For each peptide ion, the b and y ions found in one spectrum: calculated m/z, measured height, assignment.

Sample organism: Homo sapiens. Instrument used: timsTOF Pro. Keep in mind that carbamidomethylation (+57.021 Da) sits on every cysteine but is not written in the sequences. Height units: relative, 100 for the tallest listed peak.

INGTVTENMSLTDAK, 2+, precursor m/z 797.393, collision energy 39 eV
434.225 84 y4
547.309 43 y5
586.320 100 b6
634.341 50 y6
765.381 55 y7
879.424 21 y8
1008.467 31 y9
1109.514 11 y10
1208.583 81 y11
1366.652 46 y13

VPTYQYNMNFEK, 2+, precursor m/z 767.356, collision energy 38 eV
197.128 53 b2
276.155 100 y2
298.176 33 b3
423.224 41 y3
461.239 30 b4
537.267 62 y4
589.298 37 b5
668.307 68 y5
752.361 19 b6
782.350 25 y6
866.404 34 b7
945.413 81 y7
997.445 31 b8
1073.472 32 y8
1111.488 18 b9
1236.535 42 y9
1258.556 41 b10
1337.583 38 y10
1434.636 27 y11

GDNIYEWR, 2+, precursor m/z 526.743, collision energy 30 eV
287.099 15 b3
361.198 34 y2
490.241 48 y3
653.304 100 y4
766.388 17 y5
880.431 32 y6

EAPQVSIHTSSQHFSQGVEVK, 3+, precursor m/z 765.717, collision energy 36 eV
375.224 56 y3
525.267 90 b5
531.314 89 y5
659.372 36 y6
666.831 61 y12++
785.884 56 y14++
885.942 39 y16++
893.473 63 y8
999.506 34 y18++
1048.032 100 y19++
1083.551 39 y20++
1570.761 6 y14

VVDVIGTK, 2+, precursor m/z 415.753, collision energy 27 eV
248.160 91 y2
305.182 29 y3
314.171 27 b3
418.266 30 y4
517.334 49 y5
632.361 100 y6
731.430 94 y7

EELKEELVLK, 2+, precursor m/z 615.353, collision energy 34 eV
500.271 76 b4
601.392 47 y5
629.314 50 b5
730.435 70 y6
758.357 53 b6
858.529 62 y7
871.441 31 b7
970.509 100 b8
1083.593 45 b9

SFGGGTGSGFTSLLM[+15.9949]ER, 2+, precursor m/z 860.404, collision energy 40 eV
304.162 64 y2
451.197 26 y3
507.220 42 b6
564.281 100 y4
651.273 40 b8
677.365 52 y5
708.295 26 b9
764.397 25 y6
855.363 32 b10
865.445 35 y7
1012.513 33 y8
1043.443 4 b12
1069.535 61 y9
1156.567 26 y10
1213.588 50 y11
1314.636 40 y12
1428.679 35 y14

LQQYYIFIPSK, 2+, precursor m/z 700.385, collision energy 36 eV
331.198 61 y3
370.208 87 b3
444.282 100 y4
591.350 43 y5
696.335 57 b5
809.419 37 b6
867.497 60 y7
1030.561 53 y8
1158.619 26 y9

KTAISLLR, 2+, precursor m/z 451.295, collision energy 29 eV
288.203 14 y2
301.187 18 b3
401.287 14 y3
414.271 12 b4
488.319 21 y4
501.303 11 b5
601.403 29 y5
614.387 13 b6
672.440 42 y6
727.471 15 b7
773.488 100 y7

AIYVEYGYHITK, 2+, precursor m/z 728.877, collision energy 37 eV
348.192 28 b3
361.245 77 y3
447.260 100 b4
498.303 55 y4
661.367 35 y5
718.388 51 y6
881.452 73 y7
1010.494 91 y8
1109.563 36 y9
1209.594 34 b10
1272.626 30 y10

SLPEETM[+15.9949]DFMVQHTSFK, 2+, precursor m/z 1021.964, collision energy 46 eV
294.181 95 y2
482.261 69 y4
657.309 94 b6
747.378 100 y6
846.447 26 y7
977.487 47 y8
1124.556 81 y9
1487.666 33 y12